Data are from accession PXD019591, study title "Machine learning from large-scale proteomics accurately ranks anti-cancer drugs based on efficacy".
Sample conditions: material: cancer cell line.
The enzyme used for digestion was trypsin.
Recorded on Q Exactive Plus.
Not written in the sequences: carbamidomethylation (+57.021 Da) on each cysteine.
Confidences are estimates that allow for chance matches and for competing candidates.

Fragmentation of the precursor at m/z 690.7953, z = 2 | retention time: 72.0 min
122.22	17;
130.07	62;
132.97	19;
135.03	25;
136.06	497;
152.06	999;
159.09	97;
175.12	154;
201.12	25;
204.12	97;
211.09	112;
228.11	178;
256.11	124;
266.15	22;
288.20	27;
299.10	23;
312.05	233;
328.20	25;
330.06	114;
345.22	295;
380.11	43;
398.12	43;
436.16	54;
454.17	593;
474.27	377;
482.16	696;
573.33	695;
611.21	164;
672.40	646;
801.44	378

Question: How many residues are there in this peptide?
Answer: A total of 11 residues.

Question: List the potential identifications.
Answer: [Gln->pyro-Glu]-QDS[Phospho]WEVVEGLR
Probability correct: 0.99

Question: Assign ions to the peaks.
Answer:
ion	m/z
b4-H3PO4	482.16
y5	573.33
y6	672.40
y7	801.44
y4	474.27
y3	345.22
b5-H3PO4	611.21
y1	175.12
immonium W	159.09
y2	288.20
y3-NH3	328.20

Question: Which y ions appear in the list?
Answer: y1, y2, y3, y4, y5, y6 and y7.

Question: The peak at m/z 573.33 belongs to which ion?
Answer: m/z 573.33 is identified as y5, representing the last 5 residues (VEGLR), charge 1+.

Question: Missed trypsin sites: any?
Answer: The peptide contains none.

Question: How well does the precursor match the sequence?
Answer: The error is +0.1 ppm, given a calculated m/z of 690.7952.